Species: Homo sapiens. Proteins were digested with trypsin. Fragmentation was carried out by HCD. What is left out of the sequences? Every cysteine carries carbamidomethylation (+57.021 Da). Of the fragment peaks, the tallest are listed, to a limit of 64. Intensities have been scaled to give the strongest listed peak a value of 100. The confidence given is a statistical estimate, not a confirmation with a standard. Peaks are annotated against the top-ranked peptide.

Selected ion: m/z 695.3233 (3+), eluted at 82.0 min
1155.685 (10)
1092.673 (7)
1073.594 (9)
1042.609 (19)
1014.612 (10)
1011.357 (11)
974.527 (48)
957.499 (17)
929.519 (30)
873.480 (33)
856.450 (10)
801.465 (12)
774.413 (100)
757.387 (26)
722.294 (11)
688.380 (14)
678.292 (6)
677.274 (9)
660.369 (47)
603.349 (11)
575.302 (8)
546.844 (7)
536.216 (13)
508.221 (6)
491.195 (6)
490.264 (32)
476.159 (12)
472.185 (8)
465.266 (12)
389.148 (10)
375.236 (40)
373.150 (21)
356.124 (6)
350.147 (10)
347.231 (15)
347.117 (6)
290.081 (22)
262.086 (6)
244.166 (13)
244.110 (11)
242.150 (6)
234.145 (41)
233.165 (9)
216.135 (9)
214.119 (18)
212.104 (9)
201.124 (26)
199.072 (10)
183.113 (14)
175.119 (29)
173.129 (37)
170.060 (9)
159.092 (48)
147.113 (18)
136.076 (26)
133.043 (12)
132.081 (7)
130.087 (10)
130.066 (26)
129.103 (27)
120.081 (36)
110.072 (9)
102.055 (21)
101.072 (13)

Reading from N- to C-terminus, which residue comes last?
Arginine [R].

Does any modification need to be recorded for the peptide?
No reportable modification.

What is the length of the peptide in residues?
17 residues in total.

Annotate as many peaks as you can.
175.119 is y1, 375.236 is y3, 490.264 is y4, 603.349 is y5, 660.369 is y6, 774.413 is y7, 873.480 is y8, 974.527 is y9, 1073.594 is y10, 244.110 is b2, 373.150 is b3, 536.216 is b4, 722.294 is b5, 757.387 is y7-17, 856.450 is y8-17, 957.499 is y9-17, 508.221 is a4, 173.129 is int. VT-28, 183.113 is int. VT-18, 201.124 is int. VT, 214.119 is int. VN, 262.086 is int. CE-28, 290.081 is int. CE, 347.117 is int. WC, 389.148 is int. CEV, 476.159 is int. WCE, 102.055 is Imm-E, 133.043 is Imm-C(cam), 136.076 is Imm-Y, 159.092 is Imm-W

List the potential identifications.
1. WGEYWCEVTVNGLDTVR (near certain, 99%)